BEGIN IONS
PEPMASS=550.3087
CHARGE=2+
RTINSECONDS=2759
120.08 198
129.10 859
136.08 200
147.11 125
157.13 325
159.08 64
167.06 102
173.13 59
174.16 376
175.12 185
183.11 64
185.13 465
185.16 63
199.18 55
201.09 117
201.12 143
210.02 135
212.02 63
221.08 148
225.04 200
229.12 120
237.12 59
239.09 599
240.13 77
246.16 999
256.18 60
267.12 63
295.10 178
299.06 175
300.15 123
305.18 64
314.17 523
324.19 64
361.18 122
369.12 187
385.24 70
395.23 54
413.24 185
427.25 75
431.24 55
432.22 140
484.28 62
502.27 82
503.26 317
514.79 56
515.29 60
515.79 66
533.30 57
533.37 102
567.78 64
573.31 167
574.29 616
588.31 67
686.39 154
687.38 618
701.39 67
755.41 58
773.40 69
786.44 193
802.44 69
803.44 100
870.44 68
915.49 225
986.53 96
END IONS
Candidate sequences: {"IVAEIAGAEAR": "65%", "IAVEIAGAEAR": "35%"}
Measured neutral mass: 1098.603 Da
Marked peaks, assuming the first:
- 175.12: y1
- 185.16: a2
- 246.16: y2
- 300.15: int VAE
- 314.17: int AEI
- 385.24: a4
- 395.23: b4-H2O
- 413.24: b4
- 503.26: y5
- 574.29: y6
- 687.38: y7
- 986.53: y10

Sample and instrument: Enzymatic digestion was performed using trypsin. The measurements were made on Q Exactive HF.